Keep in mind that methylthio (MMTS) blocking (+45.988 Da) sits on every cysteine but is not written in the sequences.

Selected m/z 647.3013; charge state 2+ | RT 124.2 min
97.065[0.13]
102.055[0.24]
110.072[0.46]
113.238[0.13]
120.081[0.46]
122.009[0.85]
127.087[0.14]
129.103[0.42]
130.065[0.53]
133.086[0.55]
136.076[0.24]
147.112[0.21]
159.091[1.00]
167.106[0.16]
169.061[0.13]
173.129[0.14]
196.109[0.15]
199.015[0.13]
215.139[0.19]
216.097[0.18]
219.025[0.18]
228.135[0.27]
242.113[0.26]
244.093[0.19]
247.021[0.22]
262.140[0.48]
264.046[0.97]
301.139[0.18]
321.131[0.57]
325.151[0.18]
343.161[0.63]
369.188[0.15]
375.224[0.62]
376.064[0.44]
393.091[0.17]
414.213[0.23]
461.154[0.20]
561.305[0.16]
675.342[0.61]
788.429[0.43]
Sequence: CNEIINWLDK, very strong
Modifications: only the fixed ones
Chemical formula: C56H88N14O17S2
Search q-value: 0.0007
Protein match: Heat shock cognate 71 kDa protein (HSPA8, P11142)
Protein positions: 574-583
Organism: Homo sapiens
Interpreted peaks:
ion	m/z
imm E	102.055
a1	122.009
y1-H2O	129.103
y1	147.112
imm W	159.091
NE-CO internal	216.097
IN internal	228.135
NE internal	244.093
b2-NH3	247.021
y2	262.140
b2	264.046
y3	375.224
b3-NH3	376.064
b3	393.091
INW internal	414.213
y4	561.305
y5	675.342
y6	788.429

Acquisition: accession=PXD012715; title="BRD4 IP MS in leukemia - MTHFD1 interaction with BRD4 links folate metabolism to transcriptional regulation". Sample source (organism): Homo sapiens. Sample conditions: material: nuclear extract of leukemia cells; treatment: IgG control pull-down; extract: BRD4 immunopurification, on-bead digest. Protease used: trypsin. MS/MS on Q Exactive, fragmentation by HCD.